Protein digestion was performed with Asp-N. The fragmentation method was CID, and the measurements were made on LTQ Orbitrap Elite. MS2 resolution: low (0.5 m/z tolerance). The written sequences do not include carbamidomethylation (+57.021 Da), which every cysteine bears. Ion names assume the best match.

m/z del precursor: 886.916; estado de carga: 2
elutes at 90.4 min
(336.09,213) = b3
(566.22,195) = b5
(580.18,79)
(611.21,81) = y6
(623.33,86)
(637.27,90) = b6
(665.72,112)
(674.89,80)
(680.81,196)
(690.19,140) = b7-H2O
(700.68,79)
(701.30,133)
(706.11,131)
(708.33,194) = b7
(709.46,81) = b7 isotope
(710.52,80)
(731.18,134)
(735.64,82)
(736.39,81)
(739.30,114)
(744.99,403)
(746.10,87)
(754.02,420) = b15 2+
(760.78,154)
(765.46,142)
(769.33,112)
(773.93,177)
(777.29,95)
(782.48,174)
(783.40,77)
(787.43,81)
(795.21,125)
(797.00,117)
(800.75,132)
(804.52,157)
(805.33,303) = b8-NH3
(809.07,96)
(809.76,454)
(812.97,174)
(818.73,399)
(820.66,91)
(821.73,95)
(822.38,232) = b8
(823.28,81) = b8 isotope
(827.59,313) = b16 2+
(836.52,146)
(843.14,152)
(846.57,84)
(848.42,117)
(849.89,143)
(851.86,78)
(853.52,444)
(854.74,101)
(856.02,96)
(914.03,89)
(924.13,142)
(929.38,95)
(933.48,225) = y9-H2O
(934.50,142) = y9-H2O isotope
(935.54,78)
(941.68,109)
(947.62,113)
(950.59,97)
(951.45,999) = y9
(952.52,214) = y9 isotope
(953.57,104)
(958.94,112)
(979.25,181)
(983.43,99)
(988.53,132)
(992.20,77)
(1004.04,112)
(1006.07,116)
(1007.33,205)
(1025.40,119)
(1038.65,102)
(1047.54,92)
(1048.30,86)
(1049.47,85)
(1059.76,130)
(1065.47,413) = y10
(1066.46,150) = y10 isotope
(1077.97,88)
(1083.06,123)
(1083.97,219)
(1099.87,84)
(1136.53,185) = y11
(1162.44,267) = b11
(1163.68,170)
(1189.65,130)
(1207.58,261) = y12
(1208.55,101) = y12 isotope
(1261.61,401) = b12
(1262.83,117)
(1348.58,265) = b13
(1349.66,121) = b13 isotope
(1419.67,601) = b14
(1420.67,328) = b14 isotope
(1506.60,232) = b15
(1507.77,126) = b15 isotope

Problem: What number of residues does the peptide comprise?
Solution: Peptide length = 17 residues.

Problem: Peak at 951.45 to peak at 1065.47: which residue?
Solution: A difference of 114.02 is observed; it matches asparagine (N), residue mass 114.04.

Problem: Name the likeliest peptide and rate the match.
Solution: DYGMVAANPSRVSASFT (very high, 99%)

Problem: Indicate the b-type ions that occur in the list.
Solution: b3, b5, b6, b7, b8, b11, b12, b13, b14, b15 and b16.

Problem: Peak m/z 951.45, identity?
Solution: At m/z 951.45 the ion is y9, which denotes the last 9 residues (PSRVSASFT), charge 1+.

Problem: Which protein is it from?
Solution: Fatty acid synthase subunit beta (fas1, Q9UUG0), residues 1871 to 1887.